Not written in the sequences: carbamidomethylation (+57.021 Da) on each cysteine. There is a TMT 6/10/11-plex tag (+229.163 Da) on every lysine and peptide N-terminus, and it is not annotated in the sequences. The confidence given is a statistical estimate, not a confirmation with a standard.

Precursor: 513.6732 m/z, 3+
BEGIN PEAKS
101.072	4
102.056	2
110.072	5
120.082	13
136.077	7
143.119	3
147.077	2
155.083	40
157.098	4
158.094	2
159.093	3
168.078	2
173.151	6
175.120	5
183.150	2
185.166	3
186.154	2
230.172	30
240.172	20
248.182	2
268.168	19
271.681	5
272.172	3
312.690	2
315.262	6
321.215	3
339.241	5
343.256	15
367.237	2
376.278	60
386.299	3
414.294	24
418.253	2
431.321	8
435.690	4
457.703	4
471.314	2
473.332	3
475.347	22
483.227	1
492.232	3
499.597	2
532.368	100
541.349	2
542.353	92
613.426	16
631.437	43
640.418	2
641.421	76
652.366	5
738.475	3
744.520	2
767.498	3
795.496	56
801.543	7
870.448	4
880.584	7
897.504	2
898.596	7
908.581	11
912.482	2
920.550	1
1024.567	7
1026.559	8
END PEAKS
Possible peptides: {"LAQVPGIVGVK": 0.99}
Error: +1.1 ppm; Explained intensity: 81%; Bond coverage: 10 of 10; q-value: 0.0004; Protein match: 4-hydroxy-tetrahydrodipicolinate synthase (dapA, Q0KCC6); Location: 153-163; Neutral mass: 1537.998 Da
Fragment annotation:
BEGIN PEAKS
101.072	4 (immonium Q)
102.056	2 (unassigned)
110.072	5 (unassigned)
120.082	13 (unassigned)
136.077	7 (unassigned)
143.119	3 (unassigned)
147.077	2 (unassigned)
155.083	40 (internal PG)
157.098	4 (internal VG)
158.094	2 (unassigned)
159.093	3 (unassigned)
168.078	2 (unassigned)
173.151	6 (unassigned)
175.120	5 (unassigned)
183.150	2 (unassigned)
185.166	3 (unassigned)
186.154	2 (unassigned)
230.172	30 (whole tag)
240.172	20 (unassigned)
248.182	2 (unassigned)
268.168	19 (internal PGI)
271.681	5 (unassigned)
272.172	3 (unassigned)
312.690	2 (unassigned)
315.262	6 (a1)
321.215	3 (unassigned)
339.241	5 (unassigned)
343.256	15 (b1)
367.237	2 (internal VPGI)
376.278	60 (y1)
386.299	3 (a2)
414.294	24 (b2)
418.253	2 (unassigned)
431.321	8 (unassigned)
435.690	4 (unassigned)
457.703	4 (unassigned)
471.314	2 (unassigned)
473.332	3 (unassigned)
475.347	22 (y2)
483.227	1 (unassigned)
492.232	3 (unassigned)
499.597	2 (unassigned)
532.368	100 (y3)
541.349	2 (unassigned)
542.353	92 (b3)
613.426	16 (y4-H2O)
631.437	43 (y4)
640.418	2 (unassigned)
641.421	76 (b4)
652.366	5 (unassigned)
738.475	3 (b5)
744.520	2 (y5)
767.498	3 (a6)
795.496	56 (b6)
801.543	7 (y6)
870.448	4 (unassigned)
880.584	7 (a7)
897.504	2 (unassigned)
898.596	7 (y7)
908.581	11 (b7)
912.482	2 (unassigned)
920.550	1 (unassigned)
1024.567	7 (unassigned)
1026.559	8 (unassigned)
END PEAKS

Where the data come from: Source organism: Cupriavidus necator H16. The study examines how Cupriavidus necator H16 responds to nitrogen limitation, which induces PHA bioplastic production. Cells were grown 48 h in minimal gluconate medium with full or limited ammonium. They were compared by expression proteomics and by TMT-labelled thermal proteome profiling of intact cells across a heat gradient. Conditions of this sample: strain: H16; material: cells. Protein digestion was performed with trypsin. Acquired on Q Exactive. Fragments with a clear isotope pattern were recalculated as singly charged ions.